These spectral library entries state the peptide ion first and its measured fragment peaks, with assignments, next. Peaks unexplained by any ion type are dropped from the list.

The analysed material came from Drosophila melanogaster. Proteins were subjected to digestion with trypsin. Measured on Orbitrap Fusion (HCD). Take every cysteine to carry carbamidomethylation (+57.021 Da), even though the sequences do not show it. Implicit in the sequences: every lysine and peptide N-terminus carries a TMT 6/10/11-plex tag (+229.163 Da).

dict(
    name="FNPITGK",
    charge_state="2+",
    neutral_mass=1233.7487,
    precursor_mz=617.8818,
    mz=[230.170,349.243,376.275,377.238,433.296,463.286,491.280,534.344,588.334,609.367,647.427,673.425,701.417,744.481,802.465,858.523],
    height=[1.00,0.19,0.31,0.29,0.19,0.12,0.37,0.42,0.08,0.09,0.09,0.06,0.11,0.56,0.07,0.14],
    annotation=["intact tag","a(1)","y(1)","b(1)","y(2)","a(2)","b(2)","y(3)","b(3)","precursor-17^2","y(4)","a(4)","b(4)","y(5)","b(5)","y(6)"]
)
ID confidence: 99%

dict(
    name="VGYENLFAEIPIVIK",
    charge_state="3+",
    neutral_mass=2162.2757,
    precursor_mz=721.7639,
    mz=[120.081,136.076,183.149,201.087,211.144,219.113,230.170,310.212,376.275,399.786,489.359,549.323,588.428,678.367,701.512,792.409,798.565,877.498,905.493,1024.569,1052.563,1123.600,1252.643],
    height=[0.92,0.09,0.43,0.12,0.29,0.14,0.24,0.13,0.46,0.08,0.55,0.20,0.58,0.18,0.14,1.00,0.94,0.15,0.78,0.06,0.31,0.19,0.25],
    annotation=["Imm-F","Imm-Y","internal IP-28","internal AE","internal IP","internal FA","intact tag","internal PIV","y(1)","y(5)^2","y(2)","b(3)","y(3)","b(4)","y(4)","b(5)","y(5)","a(6)","b(6)","a(7)","b(7)","b(8)","b(9)"]
)
ID confidence: 99%

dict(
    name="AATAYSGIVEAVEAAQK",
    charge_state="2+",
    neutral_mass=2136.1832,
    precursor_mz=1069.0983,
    mz=[136.076,230.170,273.212,301.207,372.243,376.275,473.291,504.334,544.329,575.370,646.408,679.396,707.391,775.453,794.427,851.444,936.536,945.556,964.532,965.533,1060.590,1063.598,1074.596,1075.598,1192.641],
    height=[0.07,1.00,0.11,0.22,0.23,0.32,0.29,0.20,0.33,0.17,0.18,0.07,0.18,0.13,0.11,0.24,0.08,0.10,0.15,0.16,0.09,0.10,0.09,0.09,0.10],
    annotation=["Imm-Y","intact tag","a(1)","b(1)","b(2)","y(1)","b(3)","y(2)","b(4)","y(3)","y(4)","a(5)","b(5)","y(5)","b(6)","b(7)","a(8)","y(7)","b(8)","b(8) isotope","precursor-17^2","b(9)","y(8)","y(8) isotope","b(10)"]
)
ID confidence: 99%

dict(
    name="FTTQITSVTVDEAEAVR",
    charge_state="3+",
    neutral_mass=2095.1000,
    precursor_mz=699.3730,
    mz=[173.128,175.119,201.123,230.169,245.077,345.224,377.238,474.267,478.286,545.303,561.322,579.333,674.346,679.396,689.380,707.392,789.372,820.476,888.439,989.487,990.545,1088.556,1175.589],
    height=[0.15,0.21,0.08,0.13,0.08,0.09,0.08,0.09,0.13,0.16,0.21,0.27,0.30,0.16,0.14,1.00,0.41,0.25,0.22,0.43,0.10,0.09,0.11],
    annotation=["internal VT-28","y(1)","internal VT","intact tag","internal DE","y(3)","b(1)","y(4)","b(2)","y(5)","b(3)-18","b(3)","y(6)","a(4)","b(4)-18","b(4)","y(7)","b(5)","y(8)","y(9)","b(7)-18","y(10)","y(11)"]
)
ID confidence: 99%